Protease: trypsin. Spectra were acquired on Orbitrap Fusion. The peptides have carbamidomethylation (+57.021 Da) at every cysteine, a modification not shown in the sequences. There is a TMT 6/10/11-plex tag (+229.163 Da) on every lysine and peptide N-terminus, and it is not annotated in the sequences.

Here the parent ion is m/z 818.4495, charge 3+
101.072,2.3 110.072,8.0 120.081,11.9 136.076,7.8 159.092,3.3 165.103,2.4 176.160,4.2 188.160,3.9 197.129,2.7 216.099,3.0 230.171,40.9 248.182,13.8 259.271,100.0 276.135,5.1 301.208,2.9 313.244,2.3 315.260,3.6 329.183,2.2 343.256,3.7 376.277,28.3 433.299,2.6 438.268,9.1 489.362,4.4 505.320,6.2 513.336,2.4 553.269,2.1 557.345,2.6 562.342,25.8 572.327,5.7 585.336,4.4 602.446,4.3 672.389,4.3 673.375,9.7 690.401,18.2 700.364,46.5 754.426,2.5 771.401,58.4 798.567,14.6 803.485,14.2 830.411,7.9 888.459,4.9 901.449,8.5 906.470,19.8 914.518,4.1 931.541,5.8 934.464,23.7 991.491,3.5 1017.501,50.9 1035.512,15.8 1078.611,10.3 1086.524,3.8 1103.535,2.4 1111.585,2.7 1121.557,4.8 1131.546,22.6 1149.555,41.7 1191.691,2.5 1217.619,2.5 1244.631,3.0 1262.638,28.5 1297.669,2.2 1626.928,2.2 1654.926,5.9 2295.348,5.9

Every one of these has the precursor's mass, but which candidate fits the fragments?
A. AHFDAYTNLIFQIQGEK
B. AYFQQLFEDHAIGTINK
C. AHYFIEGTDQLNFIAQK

A.

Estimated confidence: high
What each peak is: y1 at 376.277 | y2 at 505.320 | y3 at 562.342 | y4 at 690.401 | y5 at 803.485 | y6 at 931.541 | y7 at 1078.611 | y8 at 1191.691 | b1 at 301.208 | b2 at 438.268 | b3 at 585.336 | b4 at 700.364 | b5 at 771.401 | b6 at 934.464 | b7 at 1035.512 | b8 at 1149.555 | b9 at 1262.638 | y4-H2O at 672.389 | y4-NH3 at 673.375 | y6-NH3 at 914.518 | b7-H2O at 1017.501 | b8-H2O at 1131.546 | b9-H2O at 1244.631 | a3 at 557.345 | a6 at 906.470 | a8 at 1121.557 | int TN at 216.099 | int FQ at 276.135 | int TNL at 329.183 | imm(Q) at 101.072 | imm(H) at 110.072 | imm(F) at 120.081 | imm(Y) at 136.076 | cleaved tag at 230.171
Likely co-fragmented peptide: INDEEAPLWKPVLIK, charge 3, m/z 818.17; its peaks: y2 at 489.362 | b3 at 572.327 | y3 at 602.446 | y5 at 798.567 | b5 at 830.411 | b6 at 901.449 | b8 at 1111.585 | b9 at 1297.669 | b10 at 1654.926